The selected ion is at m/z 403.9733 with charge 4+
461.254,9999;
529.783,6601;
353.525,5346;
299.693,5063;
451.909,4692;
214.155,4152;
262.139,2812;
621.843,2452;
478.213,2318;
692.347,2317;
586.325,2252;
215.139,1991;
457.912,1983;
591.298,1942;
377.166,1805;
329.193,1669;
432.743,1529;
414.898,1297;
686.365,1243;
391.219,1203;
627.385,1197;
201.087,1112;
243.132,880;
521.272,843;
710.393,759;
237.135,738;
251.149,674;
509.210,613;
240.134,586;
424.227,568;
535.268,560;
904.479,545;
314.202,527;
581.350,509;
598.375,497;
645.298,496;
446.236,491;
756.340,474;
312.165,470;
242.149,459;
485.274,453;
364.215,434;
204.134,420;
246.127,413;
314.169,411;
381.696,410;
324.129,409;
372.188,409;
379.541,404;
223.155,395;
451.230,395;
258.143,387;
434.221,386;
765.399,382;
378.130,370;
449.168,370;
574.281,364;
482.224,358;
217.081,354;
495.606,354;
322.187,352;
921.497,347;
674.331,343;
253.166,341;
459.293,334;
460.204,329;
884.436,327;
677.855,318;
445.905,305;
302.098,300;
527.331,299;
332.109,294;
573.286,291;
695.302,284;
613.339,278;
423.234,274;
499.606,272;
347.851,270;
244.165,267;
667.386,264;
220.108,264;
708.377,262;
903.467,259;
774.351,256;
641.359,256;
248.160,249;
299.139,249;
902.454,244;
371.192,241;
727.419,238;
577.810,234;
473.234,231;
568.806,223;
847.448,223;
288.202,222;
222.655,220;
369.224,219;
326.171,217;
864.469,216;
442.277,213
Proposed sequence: [+57.0215]-AIEALHGHELRPGR
How sure: 70%
Runners-up: another sequence or form [30%]
What each peak is: y3 +PGR at 329.193, y5 +LR at 598.375, y5++ at 299.693, y6 +E at 727.419, y6++ at 364.215, y7++ +H at 432.743, y8 +G at 921.497, y8++ at 461.254, y9++ +H at 529.783, y9+++ at 353.525, y10++ +L at 586.325, y10+++ at 391.219, y11++ +A at 621.843, y11+++ at 414.898, y12++ +E at 686.365, y12+++ at 457.912, y13+++ +I at 495.606, b2 +[+57.0215]-AI at 242.149, b3 +E at 371.192, y3-NH3 at 312.165, y5-NH3 at 581.350, y6-NH3 at 710.393, y7-NH3 at 847.448, y8-NH3 at 904.479, y9-NH3++ at 521.272, y10-NH3++ at 577.810, y12-NH3++ at 677.855, a2 at 214.155, EA internal at 201.087, IE-CO internal at 215.139, LH-CO internal at 223.155, IE internal at 243.132, LH internal at 251.149, IEA internal at 314.169, ALH internal at 322.187, GHE internal at 324.129, EALH internal at 451.230

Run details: The sample was taken from Homo sapiens. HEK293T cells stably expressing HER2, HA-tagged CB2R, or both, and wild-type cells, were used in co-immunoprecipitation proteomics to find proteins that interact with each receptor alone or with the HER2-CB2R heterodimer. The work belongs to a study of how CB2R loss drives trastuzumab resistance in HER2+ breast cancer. The sample: strain: HEK293T; material: cells; genotype: wild type. Digestion of the proteins employed trypsin. Spectra were acquired by HCD fragmentation; the instrument was Q Exactive.